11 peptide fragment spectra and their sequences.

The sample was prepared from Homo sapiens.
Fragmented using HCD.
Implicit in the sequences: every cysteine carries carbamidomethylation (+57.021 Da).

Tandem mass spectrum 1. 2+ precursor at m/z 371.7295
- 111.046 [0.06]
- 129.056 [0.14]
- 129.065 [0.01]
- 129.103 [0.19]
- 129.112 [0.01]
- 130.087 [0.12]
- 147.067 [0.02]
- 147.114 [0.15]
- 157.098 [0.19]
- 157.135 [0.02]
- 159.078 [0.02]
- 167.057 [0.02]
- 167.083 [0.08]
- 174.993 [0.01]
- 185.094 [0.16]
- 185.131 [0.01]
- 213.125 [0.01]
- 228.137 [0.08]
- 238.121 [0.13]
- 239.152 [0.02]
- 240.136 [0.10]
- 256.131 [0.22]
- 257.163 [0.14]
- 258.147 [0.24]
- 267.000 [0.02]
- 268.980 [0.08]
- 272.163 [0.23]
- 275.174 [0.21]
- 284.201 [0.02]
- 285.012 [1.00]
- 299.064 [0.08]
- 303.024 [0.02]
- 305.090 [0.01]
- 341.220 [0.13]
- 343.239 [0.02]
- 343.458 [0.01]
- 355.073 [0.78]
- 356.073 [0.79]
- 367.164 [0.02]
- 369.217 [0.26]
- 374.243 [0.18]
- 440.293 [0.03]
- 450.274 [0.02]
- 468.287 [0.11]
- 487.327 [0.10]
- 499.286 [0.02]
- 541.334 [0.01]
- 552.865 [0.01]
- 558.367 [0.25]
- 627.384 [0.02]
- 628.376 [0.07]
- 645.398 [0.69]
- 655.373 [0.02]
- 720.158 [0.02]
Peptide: PSALVQK - 99%
Monoisotopic mass: 741.4385 Da; Precursor mass error: +8.0 ppm
Fragment matches: 129.103: y1-H2O | 130.087: y1-NH3 | 147.114: y1 | 157.098: a2 | 157.135: internal-AL-CO | 159.078: internal-SA | 167.083: b2-H2O | 185.094: b2 | 185.131: internal-AL | 228.137: a3 | 238.121: b3-H2O | 256.131: b3 | 257.163: y2-H2O | 258.147: y2-NH3 | 272.163: internal-SAL | 275.174: y2 | 284.201: internal-ALV | 341.220: a4 | 369.217: b4 | 374.243: y3 | 440.293: a5 | 450.274: b5-H2O | 468.287: b5 | 487.327: y4 | 541.334: y5-NH3 | 558.367: y5 | 627.384: y6-H2O | 628.376: y6-NH3 | 645.398: y6

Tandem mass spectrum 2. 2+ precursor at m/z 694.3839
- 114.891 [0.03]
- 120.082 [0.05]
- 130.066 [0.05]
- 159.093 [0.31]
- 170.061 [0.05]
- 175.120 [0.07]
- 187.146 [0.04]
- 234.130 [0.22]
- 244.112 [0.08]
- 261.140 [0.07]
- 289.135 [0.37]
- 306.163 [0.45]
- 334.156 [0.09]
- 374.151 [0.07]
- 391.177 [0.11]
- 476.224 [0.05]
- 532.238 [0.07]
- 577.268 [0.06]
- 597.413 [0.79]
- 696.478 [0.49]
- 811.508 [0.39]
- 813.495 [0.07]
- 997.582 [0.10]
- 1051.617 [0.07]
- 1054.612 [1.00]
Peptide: WFGWDVPVILR - 99%
Monoisotopic mass: 1386.7448 Da; Precursor mass error: +6.1 ppm
Fragment matches: 120.082: imm(F) | 159.093: imm(W) | 175.120: y1 | 306.163: a2 | 334.156: b2 | 391.177: b3 | 597.413: y5 | 696.478: y6 | 811.508: y7 | 997.582: y8 | 1054.612: y9

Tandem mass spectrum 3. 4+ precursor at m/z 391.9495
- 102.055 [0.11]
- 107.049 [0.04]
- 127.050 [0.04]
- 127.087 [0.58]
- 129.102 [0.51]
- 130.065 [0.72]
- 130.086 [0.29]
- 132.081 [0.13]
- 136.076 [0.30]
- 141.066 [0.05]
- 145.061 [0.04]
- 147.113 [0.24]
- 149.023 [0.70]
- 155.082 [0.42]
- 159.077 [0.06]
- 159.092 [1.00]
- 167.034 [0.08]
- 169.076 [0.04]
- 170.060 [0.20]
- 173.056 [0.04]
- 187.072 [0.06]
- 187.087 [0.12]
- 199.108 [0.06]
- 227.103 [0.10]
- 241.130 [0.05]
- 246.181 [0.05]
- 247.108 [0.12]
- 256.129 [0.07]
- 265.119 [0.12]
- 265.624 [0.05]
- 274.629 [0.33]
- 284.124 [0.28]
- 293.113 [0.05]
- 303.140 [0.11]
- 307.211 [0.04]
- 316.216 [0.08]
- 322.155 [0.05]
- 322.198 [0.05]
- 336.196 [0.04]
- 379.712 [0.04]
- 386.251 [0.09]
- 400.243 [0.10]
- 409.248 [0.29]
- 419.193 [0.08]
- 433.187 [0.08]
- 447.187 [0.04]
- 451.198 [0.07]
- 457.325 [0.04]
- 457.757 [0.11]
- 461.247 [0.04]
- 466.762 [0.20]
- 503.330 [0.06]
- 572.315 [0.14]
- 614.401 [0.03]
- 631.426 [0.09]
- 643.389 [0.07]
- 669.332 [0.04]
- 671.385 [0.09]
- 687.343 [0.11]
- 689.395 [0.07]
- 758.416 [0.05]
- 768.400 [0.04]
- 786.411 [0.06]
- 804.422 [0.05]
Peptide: GPEYWDGETRKVK - 99%
Monoisotopic mass: 1563.7682 Da; Precursor mass error: +0.5 ppm
Fragment matches: 102.055: imm(E) | 127.087: a2 | 129.102: y1-H2O | 130.086: y1-NH3 | 136.076: imm(Y) | 145.061: internal-DG-CO | 147.113: y1 | 155.082: b2 | 159.077: internal-GE-CO | 159.092: imm(W) | 173.056: internal-DG | 187.072: internal-GE | 199.108: internal-PE-CO | 227.103: internal-PE | 246.181: y2 | 256.129: a3 | 265.119: internal-EY-CO | 284.124: b3 | 293.113: internal-EY | 307.211: y5-H2O++ | 316.216: y5++ | 386.251: internal-TRK | 400.243: y7-H2O++ | 409.248: y7++ | 419.193: a4 | 447.187: b4 | 457.757: y8-H2O++ | 466.762: y8++ | 614.401: y5-NH3 | 631.426: y5

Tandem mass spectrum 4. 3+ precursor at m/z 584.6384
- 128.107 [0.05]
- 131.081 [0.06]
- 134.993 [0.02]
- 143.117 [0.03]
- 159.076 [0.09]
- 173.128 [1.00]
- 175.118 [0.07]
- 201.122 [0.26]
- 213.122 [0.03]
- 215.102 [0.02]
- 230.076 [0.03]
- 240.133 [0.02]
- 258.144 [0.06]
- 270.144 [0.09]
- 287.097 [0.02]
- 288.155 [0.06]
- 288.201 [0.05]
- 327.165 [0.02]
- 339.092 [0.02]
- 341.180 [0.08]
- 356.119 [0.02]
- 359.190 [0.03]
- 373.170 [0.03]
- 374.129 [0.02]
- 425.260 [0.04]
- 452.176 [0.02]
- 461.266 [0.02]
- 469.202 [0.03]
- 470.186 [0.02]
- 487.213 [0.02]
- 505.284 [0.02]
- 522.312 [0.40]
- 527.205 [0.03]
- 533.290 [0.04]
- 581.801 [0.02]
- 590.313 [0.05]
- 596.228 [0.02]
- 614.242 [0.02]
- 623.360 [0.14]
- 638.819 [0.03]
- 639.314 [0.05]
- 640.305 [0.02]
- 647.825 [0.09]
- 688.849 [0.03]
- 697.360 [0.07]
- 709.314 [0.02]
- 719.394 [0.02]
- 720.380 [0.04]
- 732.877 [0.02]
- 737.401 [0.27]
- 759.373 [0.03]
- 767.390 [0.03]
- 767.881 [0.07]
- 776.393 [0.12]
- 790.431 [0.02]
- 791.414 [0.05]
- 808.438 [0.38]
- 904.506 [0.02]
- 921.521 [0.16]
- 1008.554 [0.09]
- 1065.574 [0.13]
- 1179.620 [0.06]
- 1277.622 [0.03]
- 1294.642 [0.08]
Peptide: SISAVDNGSLANTPHLR - 99%
Monoisotopic mass: 1750.8962 Da; Precursor mass error: -1.6 ppm
Fragment matches: 131.081: internal-SA-CO | 159.076: internal-SA | 173.128: a2 | 175.118: y1 | 201.122: b2 | 215.102: internal-VD | 230.076: internal-DN | 240.133: internal-SAV-H2O | 258.144: internal-SAV | 270.144: b3-H2O | 287.097: internal-DNG | 288.155: b3 | 288.201: y2 | 341.180: b4-H2O | 359.190: b4 | 373.170: internal-SAVD | 374.129: internal-DNGS | 425.260: y3 | 461.266: y8++ | 505.284: y4-NH3 | 522.312: y4 | 533.290: y10++ | 581.801: y11-NH3++ | 590.313: y11++ | 623.360: y5 | 638.819: y12-H2O++ | 639.314: y12-NH3++ | 647.825: y12++ | 688.849: y13-NH3++ | 697.360: y13++ | 719.394: y6-H2O | 720.380: y6-NH3 | 732.877: y14++ | 737.401: y6 | 767.390: y15-H2O++ | 767.881: y15-NH3++ | 776.393: y15++ | 790.431: y7-H2O | 791.414: y7-NH3 | 808.438: y7 | 921.521: y8 | 1008.554: y9 | 1065.574: y10 | 1179.620: y11 | 1277.622: y12-NH3 | 1294.642: y12

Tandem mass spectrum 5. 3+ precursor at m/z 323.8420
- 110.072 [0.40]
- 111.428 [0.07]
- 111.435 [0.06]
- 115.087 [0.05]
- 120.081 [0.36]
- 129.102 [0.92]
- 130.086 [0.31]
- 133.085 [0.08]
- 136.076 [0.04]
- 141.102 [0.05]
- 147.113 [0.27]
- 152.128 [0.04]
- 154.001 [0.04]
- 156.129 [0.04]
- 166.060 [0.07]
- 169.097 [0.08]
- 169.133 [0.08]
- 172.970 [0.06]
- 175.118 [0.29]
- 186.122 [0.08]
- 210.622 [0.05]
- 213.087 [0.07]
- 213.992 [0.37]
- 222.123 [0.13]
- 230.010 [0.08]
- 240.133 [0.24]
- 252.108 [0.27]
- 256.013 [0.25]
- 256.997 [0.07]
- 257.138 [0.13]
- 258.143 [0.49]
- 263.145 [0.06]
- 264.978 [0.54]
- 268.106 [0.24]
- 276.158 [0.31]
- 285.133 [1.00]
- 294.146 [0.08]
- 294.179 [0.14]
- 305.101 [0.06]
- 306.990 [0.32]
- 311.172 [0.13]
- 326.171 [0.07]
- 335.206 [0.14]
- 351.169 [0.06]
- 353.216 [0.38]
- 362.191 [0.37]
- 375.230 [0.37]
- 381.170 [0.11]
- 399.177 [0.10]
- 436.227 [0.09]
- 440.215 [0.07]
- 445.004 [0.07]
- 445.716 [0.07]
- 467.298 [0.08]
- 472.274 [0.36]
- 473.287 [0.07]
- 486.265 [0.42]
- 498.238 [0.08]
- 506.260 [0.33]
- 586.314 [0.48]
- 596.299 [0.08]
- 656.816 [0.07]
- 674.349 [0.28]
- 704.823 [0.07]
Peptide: VFHNPVEK - 99%
Monoisotopic mass: 968.5080 Da; Precursor mass error: -3.9 ppm
Fragment matches: 110.072: imm(H) | 120.081: imm(F) | 129.102: y1-H2O | 130.086: y1-NH3 | 147.113: y1 | 258.143: y2-H2O | 276.158: y2 | 311.172: internal-NPV | 326.171: internal-PVE | 362.191: y6++ | 375.230: y3 | 399.177: internal-FHN | 440.215: internal-NPVE | 472.274: y4 | 498.238: b4 | 586.314: y5

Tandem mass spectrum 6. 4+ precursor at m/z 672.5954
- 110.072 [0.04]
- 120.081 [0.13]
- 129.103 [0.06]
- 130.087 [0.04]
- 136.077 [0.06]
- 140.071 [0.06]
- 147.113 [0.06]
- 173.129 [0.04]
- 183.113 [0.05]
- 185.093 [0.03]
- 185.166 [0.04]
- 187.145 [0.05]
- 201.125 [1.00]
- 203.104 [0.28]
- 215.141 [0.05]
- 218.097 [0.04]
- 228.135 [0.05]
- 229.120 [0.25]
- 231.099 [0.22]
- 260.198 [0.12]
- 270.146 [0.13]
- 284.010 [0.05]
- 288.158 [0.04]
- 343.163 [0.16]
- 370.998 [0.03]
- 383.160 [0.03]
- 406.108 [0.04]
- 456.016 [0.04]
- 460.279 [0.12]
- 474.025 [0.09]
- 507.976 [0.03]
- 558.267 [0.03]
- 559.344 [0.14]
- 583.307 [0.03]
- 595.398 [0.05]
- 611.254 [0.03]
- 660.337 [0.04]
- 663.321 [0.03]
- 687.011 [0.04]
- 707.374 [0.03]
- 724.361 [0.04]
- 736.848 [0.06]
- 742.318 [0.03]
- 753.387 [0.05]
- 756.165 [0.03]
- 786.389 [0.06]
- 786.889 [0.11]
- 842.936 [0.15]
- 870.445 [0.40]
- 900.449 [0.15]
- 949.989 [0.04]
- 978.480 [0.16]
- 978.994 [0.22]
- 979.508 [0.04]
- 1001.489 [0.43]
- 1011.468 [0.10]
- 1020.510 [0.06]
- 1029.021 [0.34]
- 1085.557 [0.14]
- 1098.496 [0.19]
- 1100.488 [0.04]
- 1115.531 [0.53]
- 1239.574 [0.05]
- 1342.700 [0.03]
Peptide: TESTVITGVDIVMNHHLQETSFTK - 90%
Monoisotopic mass: 2686.3272 Da; Precursor mass error: +9.4 ppm
Fragment matches: 110.072: imm(H) | 120.081: imm(F) | 129.103: y1-H2O | 130.087: y1-NH3 | 147.113: y1 | 203.104: a2 | 231.099: b2 | 270.146: internal-STV-H2O | 288.158: internal-STV | 583.307: y5 | 736.848: y12++ | 786.389: y13++ | 842.936: y14++ | 870.445: b9-H2O | 900.449: y15++ | 949.989: y16++ | 978.480: y17++ | 979.508: b18-H2O++ | 1020.510: y18-NH3++ | 1029.021: y18++ | 1085.557: y19++

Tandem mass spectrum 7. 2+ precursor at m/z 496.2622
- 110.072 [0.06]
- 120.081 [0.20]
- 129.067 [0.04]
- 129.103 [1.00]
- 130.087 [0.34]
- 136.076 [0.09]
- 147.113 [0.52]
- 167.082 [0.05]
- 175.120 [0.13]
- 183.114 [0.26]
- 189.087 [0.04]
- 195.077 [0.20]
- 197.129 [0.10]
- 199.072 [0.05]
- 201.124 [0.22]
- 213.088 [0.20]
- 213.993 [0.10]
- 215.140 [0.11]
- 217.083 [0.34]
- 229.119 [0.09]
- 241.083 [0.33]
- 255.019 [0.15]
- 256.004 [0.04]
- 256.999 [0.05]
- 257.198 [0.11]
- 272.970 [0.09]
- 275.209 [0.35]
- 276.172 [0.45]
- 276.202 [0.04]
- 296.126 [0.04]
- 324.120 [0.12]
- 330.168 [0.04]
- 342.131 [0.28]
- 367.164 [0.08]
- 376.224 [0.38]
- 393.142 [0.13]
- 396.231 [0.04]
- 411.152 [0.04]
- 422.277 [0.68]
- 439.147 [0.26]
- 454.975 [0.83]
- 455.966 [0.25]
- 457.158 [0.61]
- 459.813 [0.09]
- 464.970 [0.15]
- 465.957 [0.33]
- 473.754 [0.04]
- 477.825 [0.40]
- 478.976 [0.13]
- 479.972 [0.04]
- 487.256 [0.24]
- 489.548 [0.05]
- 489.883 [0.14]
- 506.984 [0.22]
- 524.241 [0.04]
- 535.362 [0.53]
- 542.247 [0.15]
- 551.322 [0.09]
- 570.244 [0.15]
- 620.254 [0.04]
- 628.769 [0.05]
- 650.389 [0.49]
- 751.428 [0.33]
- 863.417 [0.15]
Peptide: [Gln->pyro-Glu]-QETDIFKK - 99%
Monoisotopic mass: 990.5022 Da; Precursor mass error: +7.7 ppm
Fragment matches: 120.081: imm(F) | 129.103: y1-H2O | 130.087: y1-NH3 | 147.113: y1 | 189.087: internal-TD-CO | 199.072: internal-TD-H2O | 201.124: internal-DI-CO | 213.088: a2 | 217.083: internal-TD | 229.119: internal-DI | 241.083: b2 | 257.198: y2-H2O | 275.209: y2 | 276.172: internal-FK | 324.120: b3-H2O | 330.168: internal-TDI | 342.131: b3 | 376.224: y6++ | 422.277: y3 | 439.147: b4-H2O | 457.158: b4 | 487.256: precursor-H2O++ | 535.362: y4 | 542.247: a5 | 570.244: b5 | 650.389: y5

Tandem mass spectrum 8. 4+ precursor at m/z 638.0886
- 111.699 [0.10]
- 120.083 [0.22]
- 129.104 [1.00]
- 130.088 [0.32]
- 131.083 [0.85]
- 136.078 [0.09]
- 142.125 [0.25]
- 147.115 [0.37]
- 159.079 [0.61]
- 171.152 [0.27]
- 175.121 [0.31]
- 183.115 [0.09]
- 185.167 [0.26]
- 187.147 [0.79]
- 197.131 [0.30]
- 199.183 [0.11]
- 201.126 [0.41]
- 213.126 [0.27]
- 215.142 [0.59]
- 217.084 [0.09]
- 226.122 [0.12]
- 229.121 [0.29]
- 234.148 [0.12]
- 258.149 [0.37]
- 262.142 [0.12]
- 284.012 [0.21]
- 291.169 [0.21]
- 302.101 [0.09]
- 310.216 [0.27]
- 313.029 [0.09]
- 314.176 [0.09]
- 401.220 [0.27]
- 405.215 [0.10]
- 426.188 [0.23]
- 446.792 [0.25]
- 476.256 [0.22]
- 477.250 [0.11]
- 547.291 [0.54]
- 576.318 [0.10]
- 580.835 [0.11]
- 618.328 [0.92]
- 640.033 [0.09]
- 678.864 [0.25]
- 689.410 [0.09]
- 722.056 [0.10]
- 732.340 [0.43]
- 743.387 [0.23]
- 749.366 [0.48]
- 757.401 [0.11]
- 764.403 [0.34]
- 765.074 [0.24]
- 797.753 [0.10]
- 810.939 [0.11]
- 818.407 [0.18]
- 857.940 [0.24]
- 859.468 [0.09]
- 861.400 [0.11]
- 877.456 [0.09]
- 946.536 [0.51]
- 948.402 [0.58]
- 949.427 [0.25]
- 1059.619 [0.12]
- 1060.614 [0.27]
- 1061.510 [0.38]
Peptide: [Carbamyl]-ALPPASPGPPPGLAAYTAKMAAANGSK - 90%
Monoisotopic mass: 2548.3108 Da; Precursor mass error: +5.7 ppm
Fragment matches: 129.104: y1-H2O | 130.088: y1-NH3 | 136.078: imm(Y) | 147.115: y1 | 234.148: y2 | 291.169: y3 | 405.215: y4 | 476.256: y5 | 547.291: y6 | 618.328: y7 | 732.340: y8-NH3 | 749.366: y8 | 859.468: y9-H2O | 877.456: y9

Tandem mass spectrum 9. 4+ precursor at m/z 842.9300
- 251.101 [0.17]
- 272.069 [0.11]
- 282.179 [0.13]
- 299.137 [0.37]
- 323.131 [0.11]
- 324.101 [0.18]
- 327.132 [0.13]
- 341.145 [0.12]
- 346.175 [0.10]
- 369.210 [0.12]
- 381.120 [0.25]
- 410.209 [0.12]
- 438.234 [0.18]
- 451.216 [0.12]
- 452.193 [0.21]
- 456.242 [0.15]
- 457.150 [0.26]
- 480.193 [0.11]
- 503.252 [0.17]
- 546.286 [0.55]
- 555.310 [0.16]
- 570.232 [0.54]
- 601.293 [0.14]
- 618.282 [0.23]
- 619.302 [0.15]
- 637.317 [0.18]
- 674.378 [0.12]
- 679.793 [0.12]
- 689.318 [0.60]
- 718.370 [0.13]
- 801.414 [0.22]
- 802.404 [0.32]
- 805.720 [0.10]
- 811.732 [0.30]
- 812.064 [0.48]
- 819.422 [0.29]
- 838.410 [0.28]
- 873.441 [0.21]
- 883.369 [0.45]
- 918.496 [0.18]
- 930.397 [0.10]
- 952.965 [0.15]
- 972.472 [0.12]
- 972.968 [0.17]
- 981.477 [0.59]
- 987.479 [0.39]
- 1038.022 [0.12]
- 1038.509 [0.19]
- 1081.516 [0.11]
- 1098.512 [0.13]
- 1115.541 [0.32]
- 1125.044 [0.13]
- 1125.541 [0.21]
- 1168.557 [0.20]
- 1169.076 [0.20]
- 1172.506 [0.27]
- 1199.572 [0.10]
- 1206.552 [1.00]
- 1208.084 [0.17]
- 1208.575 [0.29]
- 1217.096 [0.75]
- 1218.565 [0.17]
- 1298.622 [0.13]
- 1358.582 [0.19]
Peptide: YSLSSVVTVPSSSLGTQTYICNVNHKPSNTK - 90%
Monoisotopic mass: 3367.6718 Da; Precursor mass error: +5.7 ppm
Fragment matches: 251.101: b2 | 346.175: b3-H2O | 451.216: b4 | 546.286: y5 | 619.302: b6-H2O | 637.317: b6 | 674.378: y6 | 718.370: b7-H2O | 811.732: y22+++ | 812.064: y22+++ isotope | 819.422: b8-H2O | 838.410: y14++ | 918.496: b9-H2O | 952.965: y16++ | 972.472: y17-H2O++ | 972.968: y17-NH3++ | 981.477: y17++ | 1038.022: y18++ | 1081.516: y19++ | 1125.044: y20++ | 1125.541: y20++ isotope | 1168.557: y21++ | 1208.084: y22-H2O++ | 1208.575: y22-NH3++ | 1217.096: y22++ | 1298.622: y11

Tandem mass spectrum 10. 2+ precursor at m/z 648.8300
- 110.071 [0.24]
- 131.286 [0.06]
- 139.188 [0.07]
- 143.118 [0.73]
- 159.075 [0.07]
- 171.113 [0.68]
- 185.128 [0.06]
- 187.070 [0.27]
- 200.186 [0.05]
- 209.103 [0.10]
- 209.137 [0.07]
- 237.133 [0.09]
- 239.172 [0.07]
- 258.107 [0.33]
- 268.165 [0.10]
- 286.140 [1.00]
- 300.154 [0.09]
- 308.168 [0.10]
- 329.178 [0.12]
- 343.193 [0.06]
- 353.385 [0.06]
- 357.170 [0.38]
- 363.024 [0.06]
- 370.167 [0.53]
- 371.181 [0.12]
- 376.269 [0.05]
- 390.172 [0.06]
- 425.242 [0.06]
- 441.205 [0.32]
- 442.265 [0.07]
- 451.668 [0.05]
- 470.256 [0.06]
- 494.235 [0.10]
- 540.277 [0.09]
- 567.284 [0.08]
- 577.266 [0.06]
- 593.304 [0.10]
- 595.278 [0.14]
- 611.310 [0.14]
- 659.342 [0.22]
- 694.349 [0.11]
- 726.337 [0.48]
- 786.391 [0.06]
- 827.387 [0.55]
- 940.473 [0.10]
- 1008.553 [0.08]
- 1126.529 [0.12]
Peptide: VADALTN[Deamidated]AVAHVD - 90%
Monoisotopic mass: 1295.6357 Da; Precursor mass error: +7.5 ppm
Fragment matches: 110.071: imm(H) | 143.118: a2 | 159.075: internal-AD-CO | 171.113: b2 | 185.128: internal-AL | 187.070: internal-AD | 209.103: internal-AH | 209.137: internal-HV-CO | 237.133: internal-HV | 258.107: internal-ADA | 286.140: b3 | 300.154: internal-DAL | 308.168: internal-VAH | 329.178: a4 | 357.170: b4 | 370.167: y3 | 441.205: y4 | 442.265: a5 | 470.256: b5 | 540.277: y5 | 593.304: y6-H2O | 611.310: y6 | 726.337: y7 | 827.387: y8 | 940.473: y9 | 1126.529: y11

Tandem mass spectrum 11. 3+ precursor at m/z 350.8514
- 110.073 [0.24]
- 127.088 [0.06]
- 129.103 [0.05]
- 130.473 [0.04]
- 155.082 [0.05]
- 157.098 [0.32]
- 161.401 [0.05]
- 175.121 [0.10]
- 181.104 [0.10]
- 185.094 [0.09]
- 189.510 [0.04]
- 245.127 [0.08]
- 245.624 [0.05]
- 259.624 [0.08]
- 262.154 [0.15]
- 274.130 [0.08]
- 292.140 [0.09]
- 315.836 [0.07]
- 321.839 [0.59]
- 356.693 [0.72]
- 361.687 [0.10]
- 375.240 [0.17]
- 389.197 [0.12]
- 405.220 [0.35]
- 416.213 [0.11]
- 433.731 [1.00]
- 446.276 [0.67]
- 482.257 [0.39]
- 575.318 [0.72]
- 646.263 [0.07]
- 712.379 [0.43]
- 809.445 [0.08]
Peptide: SPGPHEALSR - 99%
Monoisotopic mass: 1049.5254 Da; Precursor mass error: +6.6 ppm
Fragment matches: 110.073: imm(H) | 127.088: internal-PG-CO | 155.082: internal-PG | 157.098: a2 | 175.121: y1 | 185.094: b2 | 245.127: y2-NH3 | 262.154: y2 | 292.140: internal-GPH | 321.839: y9+++ | 356.693: y6++ | 375.240: y3 | 389.197: internal-PGPH | 405.220: y7++ | 433.731: y8++ | 446.276: y4 | 482.257: y9++ | 575.318: y5 | 712.379: y6